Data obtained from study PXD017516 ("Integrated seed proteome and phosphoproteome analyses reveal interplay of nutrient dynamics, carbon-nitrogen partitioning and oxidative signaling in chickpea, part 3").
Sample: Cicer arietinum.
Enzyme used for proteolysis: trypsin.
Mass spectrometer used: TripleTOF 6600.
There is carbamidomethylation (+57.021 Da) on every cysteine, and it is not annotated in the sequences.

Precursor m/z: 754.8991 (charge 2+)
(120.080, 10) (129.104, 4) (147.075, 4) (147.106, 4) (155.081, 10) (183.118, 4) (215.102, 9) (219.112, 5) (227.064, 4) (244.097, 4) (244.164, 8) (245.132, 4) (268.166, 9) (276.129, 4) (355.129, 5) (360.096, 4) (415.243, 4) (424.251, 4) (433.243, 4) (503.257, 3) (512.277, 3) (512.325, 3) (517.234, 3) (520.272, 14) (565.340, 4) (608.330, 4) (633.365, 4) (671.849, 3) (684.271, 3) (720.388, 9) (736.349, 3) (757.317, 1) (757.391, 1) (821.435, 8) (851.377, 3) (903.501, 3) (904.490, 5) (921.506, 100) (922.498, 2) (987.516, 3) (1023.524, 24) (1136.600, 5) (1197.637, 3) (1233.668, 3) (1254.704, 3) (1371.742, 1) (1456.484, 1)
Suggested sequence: FAGPLTTTSISTNAK [0.99]
Formula: C66H109N17O23
Mass error: -3.0 ppm
Backbone bonds with an ion: 10 of 14
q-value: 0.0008
Source protein: Plastid-lipid-associated protein, chloroplastic-like (LOC101513829, A0A1S2XAC0)
Residues: 189-203
Species: Cicer arietinum
Order not shown by the fragments: F1-A2, T12-K15
Labelled peaks:
ion	m/z
immonium F	120.080
y1-H2O	129.104
b2	219.112
internal-GPL	268.166
b3	276.129
y4	433.243
y10-H2O++	503.257
y10++	512.277
y5	520.272
y12-H2O++	608.330
y6	633.365
y7	720.388
y8	821.435
y9-H2O	904.490
y9	922.498
y10	1023.524
y11	1136.600
y12	1233.668